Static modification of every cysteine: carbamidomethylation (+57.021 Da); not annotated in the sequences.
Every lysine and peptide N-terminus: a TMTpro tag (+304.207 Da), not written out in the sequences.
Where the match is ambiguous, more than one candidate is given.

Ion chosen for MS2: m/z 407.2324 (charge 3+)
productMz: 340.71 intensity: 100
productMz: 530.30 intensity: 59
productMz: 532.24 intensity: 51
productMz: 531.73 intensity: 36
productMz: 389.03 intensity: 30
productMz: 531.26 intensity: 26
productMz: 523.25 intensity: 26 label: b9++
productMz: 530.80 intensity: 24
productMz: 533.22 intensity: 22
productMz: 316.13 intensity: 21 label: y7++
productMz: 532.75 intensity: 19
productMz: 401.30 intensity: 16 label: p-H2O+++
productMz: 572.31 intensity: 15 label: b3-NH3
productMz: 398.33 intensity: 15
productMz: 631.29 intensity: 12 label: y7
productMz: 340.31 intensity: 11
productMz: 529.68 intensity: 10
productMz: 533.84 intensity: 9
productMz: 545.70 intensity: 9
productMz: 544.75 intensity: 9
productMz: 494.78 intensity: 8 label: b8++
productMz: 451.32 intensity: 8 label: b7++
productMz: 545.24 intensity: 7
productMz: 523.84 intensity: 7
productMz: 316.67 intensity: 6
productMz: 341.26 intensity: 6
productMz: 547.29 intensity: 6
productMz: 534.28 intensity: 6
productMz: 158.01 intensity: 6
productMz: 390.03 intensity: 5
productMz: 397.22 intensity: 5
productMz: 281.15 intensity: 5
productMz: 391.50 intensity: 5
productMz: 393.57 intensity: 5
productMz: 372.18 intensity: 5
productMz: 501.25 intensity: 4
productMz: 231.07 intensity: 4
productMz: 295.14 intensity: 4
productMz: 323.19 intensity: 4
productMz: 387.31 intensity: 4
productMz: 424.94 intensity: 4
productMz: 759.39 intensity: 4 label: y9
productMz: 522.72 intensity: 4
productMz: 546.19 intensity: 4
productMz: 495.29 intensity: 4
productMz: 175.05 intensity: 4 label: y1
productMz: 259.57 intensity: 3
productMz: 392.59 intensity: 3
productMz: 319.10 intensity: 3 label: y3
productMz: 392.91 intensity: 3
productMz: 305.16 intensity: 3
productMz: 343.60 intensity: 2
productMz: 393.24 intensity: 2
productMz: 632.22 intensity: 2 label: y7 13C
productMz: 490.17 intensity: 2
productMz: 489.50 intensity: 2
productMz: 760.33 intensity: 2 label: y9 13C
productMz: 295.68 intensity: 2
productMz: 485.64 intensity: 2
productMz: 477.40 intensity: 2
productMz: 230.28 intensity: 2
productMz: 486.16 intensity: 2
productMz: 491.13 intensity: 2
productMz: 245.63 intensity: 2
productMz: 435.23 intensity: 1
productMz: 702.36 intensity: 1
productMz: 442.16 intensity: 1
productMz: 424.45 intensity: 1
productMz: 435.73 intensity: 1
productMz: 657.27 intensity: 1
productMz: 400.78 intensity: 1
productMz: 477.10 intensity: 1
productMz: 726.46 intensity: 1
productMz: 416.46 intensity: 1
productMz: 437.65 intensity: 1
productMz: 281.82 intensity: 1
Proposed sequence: RGAPGASSGR, 99%
Modifications: only the fixed ones
Elemental formula: C43[13C]7H87N17[15N]2O16
Error: -0.0 ppm
Intensity explained: 17%
Bond coverage: 5 of 9
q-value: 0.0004
Species: Streptomyces formicae
Order not fixed by the main ion series: G2-A3, P4-S7

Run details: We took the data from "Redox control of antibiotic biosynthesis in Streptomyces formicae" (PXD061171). Taxon: Streptomyces formicae. Conditions of this sample: material: whole-cell biomass; medium: SFM agar; time: 5 days growth. Cleavage enzyme: trypsin. Instrument: Orbitrap Eclipse, CID. The fragment scans are low resolution (about ±0.5 m/z).